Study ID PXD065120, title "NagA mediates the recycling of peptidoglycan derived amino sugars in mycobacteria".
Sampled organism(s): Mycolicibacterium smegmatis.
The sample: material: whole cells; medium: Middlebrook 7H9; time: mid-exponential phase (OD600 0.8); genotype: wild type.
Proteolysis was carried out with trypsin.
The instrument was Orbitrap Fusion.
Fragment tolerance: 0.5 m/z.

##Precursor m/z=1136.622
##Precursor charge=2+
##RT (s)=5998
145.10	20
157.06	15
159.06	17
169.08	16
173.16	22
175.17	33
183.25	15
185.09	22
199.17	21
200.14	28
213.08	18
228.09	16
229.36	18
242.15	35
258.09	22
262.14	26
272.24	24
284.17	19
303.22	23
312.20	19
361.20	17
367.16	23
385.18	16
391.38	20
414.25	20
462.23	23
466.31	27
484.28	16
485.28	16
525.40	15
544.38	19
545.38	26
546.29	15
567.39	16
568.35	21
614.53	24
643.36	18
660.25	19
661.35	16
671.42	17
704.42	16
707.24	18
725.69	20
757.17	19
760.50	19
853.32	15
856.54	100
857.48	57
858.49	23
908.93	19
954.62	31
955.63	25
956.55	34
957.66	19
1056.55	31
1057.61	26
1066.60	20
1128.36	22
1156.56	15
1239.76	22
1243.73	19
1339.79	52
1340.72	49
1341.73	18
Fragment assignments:
- 262.14: y2 +DK
- 361.20: y3 +V
- 462.23: y4 +T
- 760.50: y7 +VAQ
- 956.55: b17++
- 643.36: y6-H2O
- 954.62: y9-H2O
- 199.17: a2
Candidates:
1. IINDLAERFPMIVVAQTVDK (fairly high, 90%)
Chemical formula: C102H170N26O30S; Matched intensity: 13%; Protein: DNA-directed RNA polymerase subunit beta' (rpoC, A0QS66); Location: 695-714; Organism: Mycolicibacterium smegmatis; Precursor neutral mass: 2271.229 Da